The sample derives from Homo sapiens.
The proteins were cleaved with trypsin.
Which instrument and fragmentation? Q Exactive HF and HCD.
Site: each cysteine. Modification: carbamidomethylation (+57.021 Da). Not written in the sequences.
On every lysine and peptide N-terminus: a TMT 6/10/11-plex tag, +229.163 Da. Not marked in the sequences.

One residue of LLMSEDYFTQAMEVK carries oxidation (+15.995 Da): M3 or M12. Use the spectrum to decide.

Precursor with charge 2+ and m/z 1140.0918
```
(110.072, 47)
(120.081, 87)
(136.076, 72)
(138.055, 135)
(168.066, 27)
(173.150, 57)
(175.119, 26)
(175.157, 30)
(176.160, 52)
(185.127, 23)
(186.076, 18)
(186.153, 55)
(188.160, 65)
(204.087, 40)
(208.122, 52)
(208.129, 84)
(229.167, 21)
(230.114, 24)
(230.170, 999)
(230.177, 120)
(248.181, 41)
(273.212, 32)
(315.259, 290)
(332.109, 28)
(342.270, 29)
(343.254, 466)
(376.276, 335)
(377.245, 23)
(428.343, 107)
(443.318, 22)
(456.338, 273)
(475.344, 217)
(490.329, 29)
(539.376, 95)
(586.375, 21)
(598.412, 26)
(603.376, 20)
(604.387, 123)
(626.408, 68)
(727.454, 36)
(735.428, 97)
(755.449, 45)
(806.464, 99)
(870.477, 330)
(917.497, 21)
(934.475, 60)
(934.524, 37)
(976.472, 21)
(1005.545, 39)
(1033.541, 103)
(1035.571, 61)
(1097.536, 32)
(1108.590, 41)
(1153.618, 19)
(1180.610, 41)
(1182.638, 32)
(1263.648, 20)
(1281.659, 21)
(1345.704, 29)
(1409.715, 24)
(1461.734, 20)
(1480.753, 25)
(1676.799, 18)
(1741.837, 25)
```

Modification site M3, peptide LLM[Oxidation]SEDYFTQAMEVK. M3 accounts for y4 at 735.428, y5 at 806.464 and y7 at 1035.571, which M12 cannot do.

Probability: 0.99
Explained peaks: 376.276 y1, 475.344 y2, 604.387 y3, 735.428 y4, 806.464 y5, 934.524 y6, 1035.571 y7, 1182.638 y8, 1345.704 y9, 1676.799 y12, 343.254 b1, 456.338 b2, 603.376 b3, 934.475 b6, 1097.536 b7, 586.375 y3-H2O, 917.497 y6-NH3, 539.376 b3-CH4SO, 626.408 b4-CH4SO, 755.449 b5-CH4SO, 870.477 b6-CH4SO, 1033.541 b7-CH4SO, 1180.610 b8-CH4SO, 1281.659 b9-CH4SO, 1409.715 b10-CH4SO, 1480.753 b11-CH4SO, 315.259 a1, 428.343 a2, 230.114 internal TQ, 332.109 internal SED, 120.081 F immonium, 136.076 Y immonium, 230.170 intact tag